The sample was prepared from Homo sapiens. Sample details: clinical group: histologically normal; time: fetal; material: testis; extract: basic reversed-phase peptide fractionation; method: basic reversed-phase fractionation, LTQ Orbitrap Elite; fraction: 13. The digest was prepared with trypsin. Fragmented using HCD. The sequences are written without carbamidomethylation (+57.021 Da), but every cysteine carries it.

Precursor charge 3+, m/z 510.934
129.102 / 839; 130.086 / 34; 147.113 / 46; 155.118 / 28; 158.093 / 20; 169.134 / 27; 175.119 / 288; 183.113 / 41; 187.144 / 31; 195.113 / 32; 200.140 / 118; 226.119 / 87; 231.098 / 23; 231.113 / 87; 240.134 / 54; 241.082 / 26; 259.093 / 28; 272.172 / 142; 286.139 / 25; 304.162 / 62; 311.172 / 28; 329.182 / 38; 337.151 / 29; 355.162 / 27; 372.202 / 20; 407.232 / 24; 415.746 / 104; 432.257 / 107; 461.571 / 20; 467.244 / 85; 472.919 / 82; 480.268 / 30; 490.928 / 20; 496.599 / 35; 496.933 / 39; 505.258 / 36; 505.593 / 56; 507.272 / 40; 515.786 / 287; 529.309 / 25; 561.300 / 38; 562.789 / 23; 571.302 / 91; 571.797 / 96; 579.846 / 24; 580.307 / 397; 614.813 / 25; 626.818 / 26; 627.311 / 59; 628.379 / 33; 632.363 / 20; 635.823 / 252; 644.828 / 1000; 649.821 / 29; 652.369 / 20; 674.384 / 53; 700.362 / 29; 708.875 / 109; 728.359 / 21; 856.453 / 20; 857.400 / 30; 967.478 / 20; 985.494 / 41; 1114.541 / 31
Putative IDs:
1) [Carbamyl]-AKEEAERLEKER (99%)
Molecular formula: C62H107N21O24
Share of listed intensity explained: 61%
Taxon: Homo sapiens
Explained peaks: 175.119 -> y1 | 304.162 -> y2 | 432.257 -> y3 | 561.300 -> y4 | 674.384 -> y5 | 415.746 -> y6++ | 480.268 -> y7++ | 515.786 -> y8++ | 580.307 -> y9++ | 644.828 -> y10++ | 708.875 -> y11++ | 472.919 -> y11+++ | 158.093 -> y1-NH3 | 329.182 -> y5-NH3++ | 407.232 -> y6-NH3++ | 507.272 -> y8-NH3++ | 571.302 -> y9-H2O++ | 571.797 -> y9-NH3++ | 635.823 -> y10-H2O++ | 700.362 -> y11-NH3++ | 226.119 -> b2-NH3 | 355.162 -> b3-NH3 | 505.258 -> p-NH3+++ | 231.098 -> EE-CO internal | 241.082 -> EE-H2O internal | 259.093 -> EE internal | 505.593 -> p-NH3+++ isotope